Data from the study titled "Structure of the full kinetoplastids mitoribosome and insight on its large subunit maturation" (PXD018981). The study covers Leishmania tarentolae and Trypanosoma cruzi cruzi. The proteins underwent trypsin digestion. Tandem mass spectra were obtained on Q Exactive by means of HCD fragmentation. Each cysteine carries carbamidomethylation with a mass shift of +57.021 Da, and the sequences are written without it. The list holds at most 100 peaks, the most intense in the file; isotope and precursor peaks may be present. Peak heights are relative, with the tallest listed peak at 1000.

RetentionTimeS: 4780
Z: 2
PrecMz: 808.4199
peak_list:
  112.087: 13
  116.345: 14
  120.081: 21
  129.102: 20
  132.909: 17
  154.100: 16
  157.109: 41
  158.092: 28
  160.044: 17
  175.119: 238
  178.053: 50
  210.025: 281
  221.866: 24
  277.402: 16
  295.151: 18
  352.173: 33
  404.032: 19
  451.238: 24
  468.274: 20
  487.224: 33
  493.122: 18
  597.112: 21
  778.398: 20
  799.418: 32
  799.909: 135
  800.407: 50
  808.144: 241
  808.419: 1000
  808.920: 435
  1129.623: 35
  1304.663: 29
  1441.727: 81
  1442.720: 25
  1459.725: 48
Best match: RGSGEFNLTSVVGHR
Estimated confidence: 90%
PTMs: none; Molecular formula: C68H110N24O22; Explained intensity: 75%; Cleavages seen: 5 of 14; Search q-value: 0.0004; Organism: Leishmania tarentolae; Neutral mass: 1614.825 Da; Residues whose order the peaks leave open: G2-E5, F6-V11, V12-G13
What each peak is:
* 175.119 = y1+
* 468.274 = y4+
* 1129.623 = y10+
* 1459.725 = y14+
* 487.224 = b5+
* 1304.663 = b13+
* 1441.727 = b14+
* 157.109 = y1-H2O+
* 158.092 = y1-NH3+
* 295.151 = y2-NH3+
* 352.173 = y3-NH3+
* 451.238 = y4-NH3+
* 799.418 = precursor-H2O++
* 799.909 = precursor-NH3++
* 808.419 = precursor++
* 112.087 = imm R-NH3
* 120.081 = imm F
* 800.407 = precursor-NH3++ isotope
* 808.920 = precursor++ isotope
* 1442.720 = b14+ isotope